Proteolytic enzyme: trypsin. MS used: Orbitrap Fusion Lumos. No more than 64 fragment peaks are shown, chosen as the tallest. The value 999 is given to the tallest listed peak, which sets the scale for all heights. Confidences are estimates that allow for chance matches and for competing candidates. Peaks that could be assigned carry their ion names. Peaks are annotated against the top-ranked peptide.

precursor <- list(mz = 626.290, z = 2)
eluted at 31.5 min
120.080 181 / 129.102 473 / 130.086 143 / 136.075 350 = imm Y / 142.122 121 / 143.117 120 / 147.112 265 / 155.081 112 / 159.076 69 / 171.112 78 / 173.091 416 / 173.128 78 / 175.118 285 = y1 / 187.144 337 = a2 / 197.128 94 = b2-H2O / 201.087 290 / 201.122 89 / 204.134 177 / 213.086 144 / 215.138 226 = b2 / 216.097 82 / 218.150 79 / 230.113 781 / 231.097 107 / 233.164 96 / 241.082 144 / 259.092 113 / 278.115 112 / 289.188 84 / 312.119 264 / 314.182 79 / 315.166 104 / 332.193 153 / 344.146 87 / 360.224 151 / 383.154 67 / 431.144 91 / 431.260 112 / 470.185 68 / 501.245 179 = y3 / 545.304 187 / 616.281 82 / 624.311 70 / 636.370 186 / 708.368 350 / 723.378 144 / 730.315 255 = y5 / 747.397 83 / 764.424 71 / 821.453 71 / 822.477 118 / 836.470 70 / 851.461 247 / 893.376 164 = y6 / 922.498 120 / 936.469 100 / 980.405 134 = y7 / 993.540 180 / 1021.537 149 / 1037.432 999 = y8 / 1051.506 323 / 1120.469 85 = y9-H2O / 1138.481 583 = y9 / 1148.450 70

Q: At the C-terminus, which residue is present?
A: R, arginine.

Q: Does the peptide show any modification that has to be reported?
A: Nope.

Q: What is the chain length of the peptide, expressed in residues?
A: Length: 10 residues.

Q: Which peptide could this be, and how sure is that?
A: ITGSYNDYYR, firm, 99%

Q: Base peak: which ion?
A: The ion at m/z 1037.432 is y8, corresponding to the last 8 residues (GSYNDYYR), charge 1+.